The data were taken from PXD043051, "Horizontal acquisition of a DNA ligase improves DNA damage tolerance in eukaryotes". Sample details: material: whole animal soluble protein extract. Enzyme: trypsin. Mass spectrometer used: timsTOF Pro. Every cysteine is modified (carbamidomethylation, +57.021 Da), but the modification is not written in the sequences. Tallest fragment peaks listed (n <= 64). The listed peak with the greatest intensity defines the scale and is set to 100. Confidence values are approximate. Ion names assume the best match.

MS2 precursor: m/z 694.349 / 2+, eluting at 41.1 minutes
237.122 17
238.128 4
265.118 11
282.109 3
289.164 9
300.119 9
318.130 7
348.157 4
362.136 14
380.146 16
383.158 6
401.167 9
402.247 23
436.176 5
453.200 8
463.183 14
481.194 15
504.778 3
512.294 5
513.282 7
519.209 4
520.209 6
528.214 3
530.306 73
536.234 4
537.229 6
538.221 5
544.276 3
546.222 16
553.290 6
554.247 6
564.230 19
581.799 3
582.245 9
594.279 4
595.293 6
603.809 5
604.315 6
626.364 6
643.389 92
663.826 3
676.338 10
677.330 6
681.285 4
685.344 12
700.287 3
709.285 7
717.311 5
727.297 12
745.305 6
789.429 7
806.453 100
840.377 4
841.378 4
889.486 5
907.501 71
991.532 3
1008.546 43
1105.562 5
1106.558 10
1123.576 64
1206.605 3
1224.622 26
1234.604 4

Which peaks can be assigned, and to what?
289.164 (y2 +NR) | 402.247 (y3 +L) | 530.306 (y4 +Q) | 643.389 (y5 +I) | 806.453 (y6 +Y) | 907.501 (y7 +T) | 1008.546 (y8 +T) | 504.778 (y8^2+) | 1123.576 (y9 +D) | 1224.622 (y10 +T) | 265.118 (b2 +YT) | 380.146 (b3 +D) | 481.194 (b4 +T) | 582.245 (b5 +T) | 745.305 (b6 +Y) | 512.294 (y4-H2O) | 513.282 (y4-NH3) | 626.364 (y5-NH3) | 789.429 (y6-NH3) | 889.486 (y7-H2O) | 1105.562 (y9-H2O) | 1106.558 (y9-NH3) | 553.290 (y9-H2O^2+) | 1206.605 (y10-H2O) | 603.809 (y10-H2O^2+) | 362.136 (b3-H2O) | 463.183 (b4-H2O) | 564.230 (b5-H2O) | 727.297 (b6-H2O) | 840.377 (b7-H2O) | 237.122 (a2) | 453.200 (a4) | 554.247 (a5) | 717.311 (a6) | 685.344 (p-H2O^2+) | 300.119 (int(TDT-H2O)) | 318.130 (int(TDT)) | 604.315 (y10-H2O^2+ iso1)

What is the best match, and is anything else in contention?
{"YTDTTYIQLNR": 0.99}

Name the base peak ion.
The ion y6 accounts for m/z 806.453: the last 6 residues (YIQLNR), charge 1+.

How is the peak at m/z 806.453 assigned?
m/z 806.453 is y6: the last 6 residues (YIQLNR), charge 1+.

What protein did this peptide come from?
Sodefrin repeats C (B3VZZ3), residues 57 to 67 (not unique: other genes encoding it, 1).